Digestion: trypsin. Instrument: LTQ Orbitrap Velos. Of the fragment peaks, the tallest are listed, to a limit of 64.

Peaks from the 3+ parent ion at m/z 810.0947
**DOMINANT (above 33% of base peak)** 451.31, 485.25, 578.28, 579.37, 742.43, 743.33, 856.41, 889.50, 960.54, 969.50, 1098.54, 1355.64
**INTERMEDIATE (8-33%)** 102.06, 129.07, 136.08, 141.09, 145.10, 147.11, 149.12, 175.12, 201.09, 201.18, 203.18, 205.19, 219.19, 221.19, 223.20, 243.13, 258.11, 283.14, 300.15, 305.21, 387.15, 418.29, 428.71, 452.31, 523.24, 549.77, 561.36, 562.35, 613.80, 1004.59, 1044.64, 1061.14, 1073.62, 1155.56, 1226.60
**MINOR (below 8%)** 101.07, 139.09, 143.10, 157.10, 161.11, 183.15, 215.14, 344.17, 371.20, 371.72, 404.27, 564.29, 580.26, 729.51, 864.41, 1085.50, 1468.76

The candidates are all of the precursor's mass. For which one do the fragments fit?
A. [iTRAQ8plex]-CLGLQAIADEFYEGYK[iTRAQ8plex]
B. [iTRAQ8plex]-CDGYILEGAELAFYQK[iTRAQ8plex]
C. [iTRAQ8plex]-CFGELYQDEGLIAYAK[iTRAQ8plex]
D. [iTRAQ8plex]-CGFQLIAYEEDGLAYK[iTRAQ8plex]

[iTRAQ8plex]-CDGYILEGAELAFYQK[iTRAQ8plex], option B. b and y ions that find a matching peak: 1 for A, 15 for B, 1 for C and 1 for D.

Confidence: firm
Fragment annotation:
ion	m/z
Imm-Q	101.07
Imm-E	102.06
GA internal	129.07
Imm-Y	136.08
AE internal	201.09
LE-CO internal	215.14
LE internal	243.13
EGA internal	258.11
LEG internal	300.15
cleaved tag	305.21
y_3^2	371.72
EGAE internal	387.15
y_1	451.31
b_2	523.24
y_2-H2O	561.36
y_2-NH3	562.35
y_2	579.37
y_3	742.43
b_4	743.33
b_5	856.41
y_4	889.50
y_5	960.54
b_6	969.50
y_6	1073.62
b_7	1098.54
b_8	1155.56
b_9	1226.60
b_10	1355.64